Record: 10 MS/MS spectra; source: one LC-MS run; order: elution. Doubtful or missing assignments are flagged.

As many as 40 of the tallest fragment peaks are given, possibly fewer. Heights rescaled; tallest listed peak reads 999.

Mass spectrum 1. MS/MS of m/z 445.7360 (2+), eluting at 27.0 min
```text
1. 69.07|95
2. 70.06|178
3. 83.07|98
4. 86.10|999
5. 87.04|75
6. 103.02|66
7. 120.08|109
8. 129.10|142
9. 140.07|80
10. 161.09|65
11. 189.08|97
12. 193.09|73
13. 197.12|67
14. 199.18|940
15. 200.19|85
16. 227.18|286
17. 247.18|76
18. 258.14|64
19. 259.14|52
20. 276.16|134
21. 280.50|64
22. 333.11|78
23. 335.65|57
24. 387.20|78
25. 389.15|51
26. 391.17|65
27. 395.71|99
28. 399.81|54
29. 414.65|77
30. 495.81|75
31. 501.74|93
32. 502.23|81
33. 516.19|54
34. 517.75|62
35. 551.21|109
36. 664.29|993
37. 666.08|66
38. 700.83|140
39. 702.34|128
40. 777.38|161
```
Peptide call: unknown

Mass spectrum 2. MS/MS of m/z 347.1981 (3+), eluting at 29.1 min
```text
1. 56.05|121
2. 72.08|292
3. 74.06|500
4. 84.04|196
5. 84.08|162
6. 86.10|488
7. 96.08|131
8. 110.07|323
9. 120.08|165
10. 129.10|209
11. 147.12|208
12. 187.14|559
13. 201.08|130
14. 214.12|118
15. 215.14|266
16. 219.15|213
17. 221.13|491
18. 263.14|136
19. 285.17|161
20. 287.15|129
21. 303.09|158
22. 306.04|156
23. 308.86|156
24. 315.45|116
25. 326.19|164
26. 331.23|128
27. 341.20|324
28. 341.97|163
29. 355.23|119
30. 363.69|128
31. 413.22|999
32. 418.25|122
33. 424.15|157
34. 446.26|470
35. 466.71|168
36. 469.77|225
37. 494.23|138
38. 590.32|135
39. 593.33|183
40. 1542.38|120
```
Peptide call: TLVHELAEK
Probability: 0.30
Explained peaks:
ion	m/z
immonium V	72.08
y_1^2	74.06
immonium E-H2O	84.04
immonium K-NH3	84.08
immonium L/I	86.10
immonium H	110.07
y_1	147.12
a_2	187.14
b_2	215.14
p-H2O^3	341.20
y_6^2	363.69
y_7^2	413.22
y_8^2	469.77

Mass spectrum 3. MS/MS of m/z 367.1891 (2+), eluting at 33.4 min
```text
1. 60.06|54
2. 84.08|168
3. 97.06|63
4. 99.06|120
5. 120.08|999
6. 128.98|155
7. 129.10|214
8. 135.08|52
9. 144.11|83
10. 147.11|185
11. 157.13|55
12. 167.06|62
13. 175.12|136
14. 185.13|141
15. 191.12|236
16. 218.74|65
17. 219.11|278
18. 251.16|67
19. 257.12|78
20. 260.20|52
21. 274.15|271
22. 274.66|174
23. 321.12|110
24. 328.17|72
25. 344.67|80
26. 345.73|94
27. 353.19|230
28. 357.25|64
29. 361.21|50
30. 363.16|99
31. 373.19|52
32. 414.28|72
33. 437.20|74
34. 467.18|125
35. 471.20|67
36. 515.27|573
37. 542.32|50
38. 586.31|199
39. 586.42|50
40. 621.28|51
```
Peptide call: no confident match

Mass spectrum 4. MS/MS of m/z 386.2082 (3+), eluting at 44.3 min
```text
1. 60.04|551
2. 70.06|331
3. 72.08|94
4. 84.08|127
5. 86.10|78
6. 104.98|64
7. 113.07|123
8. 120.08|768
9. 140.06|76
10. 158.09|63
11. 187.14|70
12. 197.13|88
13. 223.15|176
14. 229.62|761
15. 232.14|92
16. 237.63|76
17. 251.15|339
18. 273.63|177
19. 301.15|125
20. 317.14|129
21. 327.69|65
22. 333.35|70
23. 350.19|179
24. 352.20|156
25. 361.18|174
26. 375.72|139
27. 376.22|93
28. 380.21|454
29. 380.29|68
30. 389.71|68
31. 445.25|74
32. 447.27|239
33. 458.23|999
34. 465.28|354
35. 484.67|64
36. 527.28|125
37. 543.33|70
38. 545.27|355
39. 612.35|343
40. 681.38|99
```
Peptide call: unidentified

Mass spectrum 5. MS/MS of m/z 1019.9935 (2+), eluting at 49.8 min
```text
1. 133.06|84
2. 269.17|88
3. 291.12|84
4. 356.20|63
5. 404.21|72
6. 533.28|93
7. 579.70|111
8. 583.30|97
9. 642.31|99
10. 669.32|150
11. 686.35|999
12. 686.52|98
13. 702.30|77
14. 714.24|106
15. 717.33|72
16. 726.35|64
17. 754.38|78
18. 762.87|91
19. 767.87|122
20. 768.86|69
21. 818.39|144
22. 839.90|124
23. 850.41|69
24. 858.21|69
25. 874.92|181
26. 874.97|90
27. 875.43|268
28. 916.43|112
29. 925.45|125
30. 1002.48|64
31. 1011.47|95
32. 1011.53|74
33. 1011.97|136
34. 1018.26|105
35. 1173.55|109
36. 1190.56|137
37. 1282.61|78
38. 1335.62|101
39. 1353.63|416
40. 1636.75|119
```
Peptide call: not identified

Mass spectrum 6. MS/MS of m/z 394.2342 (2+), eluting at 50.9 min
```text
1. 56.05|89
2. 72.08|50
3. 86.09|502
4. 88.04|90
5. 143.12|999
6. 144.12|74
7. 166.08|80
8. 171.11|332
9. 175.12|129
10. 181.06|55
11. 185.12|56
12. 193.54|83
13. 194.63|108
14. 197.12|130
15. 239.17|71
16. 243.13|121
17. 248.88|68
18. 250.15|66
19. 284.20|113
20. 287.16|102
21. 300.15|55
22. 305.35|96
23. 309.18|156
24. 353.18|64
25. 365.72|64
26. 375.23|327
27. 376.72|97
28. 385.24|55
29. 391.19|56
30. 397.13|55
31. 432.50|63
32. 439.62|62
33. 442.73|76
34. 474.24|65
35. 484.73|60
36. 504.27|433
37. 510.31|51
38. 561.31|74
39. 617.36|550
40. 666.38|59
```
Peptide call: GILESLR
Probability: 0.40
Explained peaks:
ion	m/z
immonium L/I	86.09
a_2	143.12
b_2	171.11
y_1	175.12
int. LE	243.13
b_3	284.20
y_5^2	309.18
y_3	375.23
y_4	504.27
y_5	617.36

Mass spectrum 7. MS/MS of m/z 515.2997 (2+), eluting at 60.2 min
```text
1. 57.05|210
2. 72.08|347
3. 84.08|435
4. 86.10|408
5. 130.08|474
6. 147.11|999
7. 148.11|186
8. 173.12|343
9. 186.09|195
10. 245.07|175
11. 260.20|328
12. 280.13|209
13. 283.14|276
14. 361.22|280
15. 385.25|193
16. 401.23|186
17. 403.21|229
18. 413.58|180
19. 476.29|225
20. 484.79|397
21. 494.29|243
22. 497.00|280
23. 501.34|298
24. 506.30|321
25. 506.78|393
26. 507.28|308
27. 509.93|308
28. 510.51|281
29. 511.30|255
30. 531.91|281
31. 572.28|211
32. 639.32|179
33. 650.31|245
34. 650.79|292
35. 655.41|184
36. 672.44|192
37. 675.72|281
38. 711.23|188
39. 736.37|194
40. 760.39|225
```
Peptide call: no confident match

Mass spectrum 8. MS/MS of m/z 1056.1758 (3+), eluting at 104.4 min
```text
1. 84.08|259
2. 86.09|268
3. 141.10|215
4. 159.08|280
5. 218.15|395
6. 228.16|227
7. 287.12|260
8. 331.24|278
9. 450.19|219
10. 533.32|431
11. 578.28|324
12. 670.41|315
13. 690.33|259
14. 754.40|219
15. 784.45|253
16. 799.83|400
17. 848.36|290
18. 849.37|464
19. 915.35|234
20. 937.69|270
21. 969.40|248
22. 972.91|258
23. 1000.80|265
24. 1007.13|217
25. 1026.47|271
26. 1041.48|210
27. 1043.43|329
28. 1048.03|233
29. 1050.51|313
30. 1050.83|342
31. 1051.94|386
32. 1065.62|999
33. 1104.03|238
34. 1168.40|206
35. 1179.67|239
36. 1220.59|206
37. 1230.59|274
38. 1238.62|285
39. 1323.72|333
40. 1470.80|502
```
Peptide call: unknown

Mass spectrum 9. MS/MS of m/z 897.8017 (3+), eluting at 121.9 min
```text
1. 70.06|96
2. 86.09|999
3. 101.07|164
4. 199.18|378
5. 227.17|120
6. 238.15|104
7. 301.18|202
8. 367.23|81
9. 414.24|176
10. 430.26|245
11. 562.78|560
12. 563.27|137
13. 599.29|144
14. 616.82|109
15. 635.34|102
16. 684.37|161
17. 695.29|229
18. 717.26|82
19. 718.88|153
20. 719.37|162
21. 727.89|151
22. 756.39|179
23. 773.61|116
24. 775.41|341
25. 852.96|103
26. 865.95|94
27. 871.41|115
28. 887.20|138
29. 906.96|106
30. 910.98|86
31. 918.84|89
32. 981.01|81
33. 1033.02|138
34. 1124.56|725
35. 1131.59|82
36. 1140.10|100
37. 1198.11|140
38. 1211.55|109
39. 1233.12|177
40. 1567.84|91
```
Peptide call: no reliable match

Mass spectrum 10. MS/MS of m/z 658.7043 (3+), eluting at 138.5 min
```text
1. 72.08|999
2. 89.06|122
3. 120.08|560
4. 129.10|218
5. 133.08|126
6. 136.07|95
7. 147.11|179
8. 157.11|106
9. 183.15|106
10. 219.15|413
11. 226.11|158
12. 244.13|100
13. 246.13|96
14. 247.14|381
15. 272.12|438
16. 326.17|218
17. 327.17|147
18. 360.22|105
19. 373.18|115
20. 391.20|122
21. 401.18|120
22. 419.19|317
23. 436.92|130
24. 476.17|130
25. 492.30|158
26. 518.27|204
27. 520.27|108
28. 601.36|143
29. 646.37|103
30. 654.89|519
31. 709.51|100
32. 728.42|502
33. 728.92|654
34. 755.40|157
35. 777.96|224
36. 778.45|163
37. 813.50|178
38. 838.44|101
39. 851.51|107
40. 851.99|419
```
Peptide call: unidentified

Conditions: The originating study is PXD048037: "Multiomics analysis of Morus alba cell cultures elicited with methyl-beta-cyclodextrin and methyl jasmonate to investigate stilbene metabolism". The biological material was derived from Morus alba. Lyophilized cells washed, phenol protein extraction, methanol/ammonium acetate precipitation, trypsin digestion, C18 cleanup; Agilent 1290 UHPLC with AdvanceBio Peptide mapping column, 3-40% ACN gradient, 6550 iFunnel Q-TOF, Auto MS/MS top 20, label-free. Sample conditions: material: suspension culture cells; extract: total protein, phenol extraction, tryptic digest. Proteins were digested with trypsin. Instrument: 6550 iFunnel Q-TOF LC/MS, CID.